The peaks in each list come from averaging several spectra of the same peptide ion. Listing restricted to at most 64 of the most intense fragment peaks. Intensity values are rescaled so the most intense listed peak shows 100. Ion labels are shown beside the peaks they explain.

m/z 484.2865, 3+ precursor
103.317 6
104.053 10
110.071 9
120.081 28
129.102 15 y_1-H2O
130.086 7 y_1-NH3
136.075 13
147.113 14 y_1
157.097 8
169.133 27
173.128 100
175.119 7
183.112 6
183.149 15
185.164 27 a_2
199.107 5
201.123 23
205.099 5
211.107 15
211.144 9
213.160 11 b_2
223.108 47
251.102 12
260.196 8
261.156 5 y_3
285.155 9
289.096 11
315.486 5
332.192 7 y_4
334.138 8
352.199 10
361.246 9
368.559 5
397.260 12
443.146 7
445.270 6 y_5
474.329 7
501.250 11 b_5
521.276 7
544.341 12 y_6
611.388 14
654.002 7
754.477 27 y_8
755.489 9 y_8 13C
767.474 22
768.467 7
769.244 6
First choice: IVAGC[+57.0215]PVPIVIAGGK, 99%
Formula: C66H115N17O17S
Monoisotopic mass: 1449.8378 Da
Bonds covered: 8 of 14
Residues the ladder does not order: I1-V2, A3-C5, P6-V7, P8-I9

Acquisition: The sample material stems from Escherichia coli. These are HCD spectra.